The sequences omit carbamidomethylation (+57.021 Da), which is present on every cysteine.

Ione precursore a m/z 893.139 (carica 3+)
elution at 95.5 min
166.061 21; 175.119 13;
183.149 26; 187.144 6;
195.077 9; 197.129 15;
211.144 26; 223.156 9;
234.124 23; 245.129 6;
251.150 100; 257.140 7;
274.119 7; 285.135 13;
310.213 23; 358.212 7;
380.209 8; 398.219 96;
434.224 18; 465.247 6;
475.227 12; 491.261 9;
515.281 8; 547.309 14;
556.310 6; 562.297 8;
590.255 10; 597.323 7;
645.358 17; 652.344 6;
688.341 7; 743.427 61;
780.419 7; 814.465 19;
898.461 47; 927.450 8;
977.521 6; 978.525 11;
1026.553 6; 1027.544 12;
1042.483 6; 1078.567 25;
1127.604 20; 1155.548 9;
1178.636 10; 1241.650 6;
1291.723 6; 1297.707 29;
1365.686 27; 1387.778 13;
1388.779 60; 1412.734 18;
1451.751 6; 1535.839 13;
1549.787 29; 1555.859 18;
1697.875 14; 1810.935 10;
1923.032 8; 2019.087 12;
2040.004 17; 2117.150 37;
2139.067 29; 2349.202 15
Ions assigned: y1 175.119 | y4 475.227 | y6 688.341 | y8 898.461 | y9 1026.553 | y10 1127.604 | y12 1297.707 | y13 1412.734 | y14 1549.787 | y18 2040.004 | y19 2139.067 | y21 2349.202 | b2-H2O 197.129 | a2 187.144
Assignment: ITNPIVN[+0.9840]DLFHDGLTKPLVNNADR (fair); else ITN[+0.9840]PIVNDLFHDGLTKPLVNNADR (speculative)
Neutral mass: 2676.395 Da

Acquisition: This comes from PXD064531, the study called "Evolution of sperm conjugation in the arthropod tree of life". Recorded for this sample: organism: Cuerna striata; material: spermatostyles (pooled from several males); extract: SDS-PAGE gel slice, in-gel tryptic digest; fraction: gel slice 3. The protease used was trypsin. Which instrument? Orbitrap Fusion Lumos.